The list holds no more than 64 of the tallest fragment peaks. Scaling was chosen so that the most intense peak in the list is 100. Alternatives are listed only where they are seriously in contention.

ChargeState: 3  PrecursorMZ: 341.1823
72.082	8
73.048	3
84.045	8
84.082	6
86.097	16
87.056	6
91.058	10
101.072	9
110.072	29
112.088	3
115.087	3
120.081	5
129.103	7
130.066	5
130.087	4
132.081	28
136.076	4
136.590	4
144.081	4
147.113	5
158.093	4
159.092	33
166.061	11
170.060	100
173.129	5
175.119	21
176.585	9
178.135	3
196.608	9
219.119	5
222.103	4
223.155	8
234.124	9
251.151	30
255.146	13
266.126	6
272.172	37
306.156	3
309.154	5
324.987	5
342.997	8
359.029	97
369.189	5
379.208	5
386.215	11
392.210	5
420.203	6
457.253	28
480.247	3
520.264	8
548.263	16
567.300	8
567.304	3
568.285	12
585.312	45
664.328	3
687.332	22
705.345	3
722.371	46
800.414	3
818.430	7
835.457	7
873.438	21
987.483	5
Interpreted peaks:
y1 +R 175.119
y2 +P 272.172
y2++ 136.590
y3 +N 386.215
y4 +A 457.253
y5 +Q 585.312
y6 +H 722.371
y7 +L 835.457
b3++ +WLH 219.119
y1-NH3 158.093
y2-NH3 255.146
y3-NH3 369.189
y5-NH3 568.285
y6-NH3 705.345
y7-NH3 818.430
b4-NH3 548.263
int(LHQ) 379.208
Imm-Q-NH3 84.045
Imm-L/I 86.097
Imm-N 87.056
Imm-Q 101.072
Imm-H 110.072
Imm-R-NH3 112.088
Imm-W 159.092
Candidates:
  WLHQANPR, probability 99%
Mods: none
Theoretical neutral mass: 1020.5253 Da
Error: -0.3 ppm
Cleavages seen: 7 of 7
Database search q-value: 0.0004
Protein: Alpha-1,4 glucan phosphorylase (SMACR_09126, A0A8S8ZGG3)
Location: 542-549
Neutral mass: 1020.525 Da
Order taken from the database: none

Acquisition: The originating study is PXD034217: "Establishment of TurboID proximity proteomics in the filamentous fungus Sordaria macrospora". The material is from Sordaria macrospora. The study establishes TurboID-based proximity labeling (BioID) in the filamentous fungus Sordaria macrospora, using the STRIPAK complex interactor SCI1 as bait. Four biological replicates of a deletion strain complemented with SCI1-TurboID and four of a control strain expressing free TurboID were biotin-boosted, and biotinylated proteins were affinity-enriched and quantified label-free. The sample: material: mycelium; medium: Sordaria Westergaard's medium with 50 nM biotin and 40 mg/L arginine; time: 4 days growth; treatment: biotin boost 10 µM, 30 min; extract: biotin affinity purification (Strep-Tactin). The digesting enzyme was trypsin. Instrument for these spectra: Q Exactive HF. Processing: isotope clusters collapsed and converted to charge 1; other peaks left as measured.